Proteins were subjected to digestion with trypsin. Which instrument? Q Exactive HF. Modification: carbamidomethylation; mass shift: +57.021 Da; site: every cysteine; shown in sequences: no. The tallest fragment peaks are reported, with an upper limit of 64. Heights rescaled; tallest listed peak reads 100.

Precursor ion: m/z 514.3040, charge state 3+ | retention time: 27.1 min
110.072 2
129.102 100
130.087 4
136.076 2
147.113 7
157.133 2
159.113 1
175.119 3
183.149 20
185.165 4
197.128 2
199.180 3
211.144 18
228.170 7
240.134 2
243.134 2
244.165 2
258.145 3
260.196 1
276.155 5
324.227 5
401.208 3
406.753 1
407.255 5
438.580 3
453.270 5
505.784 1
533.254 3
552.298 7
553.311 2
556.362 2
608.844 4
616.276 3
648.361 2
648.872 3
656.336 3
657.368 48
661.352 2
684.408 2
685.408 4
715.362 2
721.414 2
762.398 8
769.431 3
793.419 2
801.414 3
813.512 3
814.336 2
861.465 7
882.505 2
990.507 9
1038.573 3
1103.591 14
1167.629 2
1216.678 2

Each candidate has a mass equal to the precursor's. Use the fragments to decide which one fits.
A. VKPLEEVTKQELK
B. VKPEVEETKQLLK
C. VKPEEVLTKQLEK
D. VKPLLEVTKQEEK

(D)
A count of matched b and y ions gives 9 for A, 7 for B, 7 for C and 14 for D.

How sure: almost certain
Interpreted peaks: {"129.102": "y1-H2O", "657.368": "y11^2", "211.144": "b2-NH3", "1103.591": "y9", "990.507": "y8", "762.398": "y6", "861.465": "y7", "147.113": "y1", "228.170": "b2", "552.298": "y9^2", "453.270": "int PLLE", "276.155": "y2", "324.227": "int PLL", "608.844": "y10^2", "130.087": "y1-NH3", "258.145": "y2-H2O", "533.254": "y4", "438.580": "y11^3", "648.361": "y11-H2O^2", "661.352": "y5", "1216.678": "y10", "243.134": "int LE", "721.414": "y12^2"}